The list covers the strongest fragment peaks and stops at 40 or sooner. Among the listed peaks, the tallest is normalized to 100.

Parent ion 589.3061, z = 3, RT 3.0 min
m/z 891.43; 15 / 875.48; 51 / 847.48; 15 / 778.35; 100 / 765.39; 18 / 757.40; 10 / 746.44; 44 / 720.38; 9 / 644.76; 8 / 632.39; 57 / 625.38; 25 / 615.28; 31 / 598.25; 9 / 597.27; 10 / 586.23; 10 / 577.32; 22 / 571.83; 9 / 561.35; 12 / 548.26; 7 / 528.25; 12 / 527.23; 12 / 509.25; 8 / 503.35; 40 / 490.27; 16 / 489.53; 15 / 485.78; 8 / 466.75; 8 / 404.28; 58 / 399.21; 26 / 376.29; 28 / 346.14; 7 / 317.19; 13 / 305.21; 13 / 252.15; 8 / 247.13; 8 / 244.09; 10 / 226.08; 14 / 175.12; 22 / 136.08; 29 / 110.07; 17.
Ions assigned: imm H at 110.07; imm Y at 136.08; y1 at 175.12; internal EN-H2O at 226.08; internal EN at 244.09; cleaved tag at 305.21; a1 at 376.29; y3 at 399.21; b1 at 404.28; b2 at 503.35; y4 at 528.25; y5-H2O at 597.27; y5-NH3 at 598.25; y5 at 615.28; b3 at 632.39; b4 at 746.44; y6 at 778.35; a5 at 847.48; b5 at 875.48; y7 at 891.43
Best match: (tmtpro)-VVENEIYSESHR
Conf.: very strong
Other candidates: n/a
Elemental formula: C70[13C]7H121N19[15N]2O26
Precursor mass error: -0.1 ppm
Share of listed intensity explained: 72%
From protein: RCC1-like G exchanging factor-like protein (RCC1L, Q96I51)
Location: 210-221
Species: Homo sapiens
Precursor neutral mass: 1764.896 Da
Residues whose order the peaks leave open: S10-H11

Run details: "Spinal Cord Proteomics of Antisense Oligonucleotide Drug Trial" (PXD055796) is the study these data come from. The analysed material came from Homo sapiens. Sample conditions: run type: fraction series; material: spinal cord tissue; extract: high-pH reversed-phase peptide fraction; fraction: 43. The proteins had been digested by trypsin. Fragmentation: HCD; instrument: Orbitrap Astral.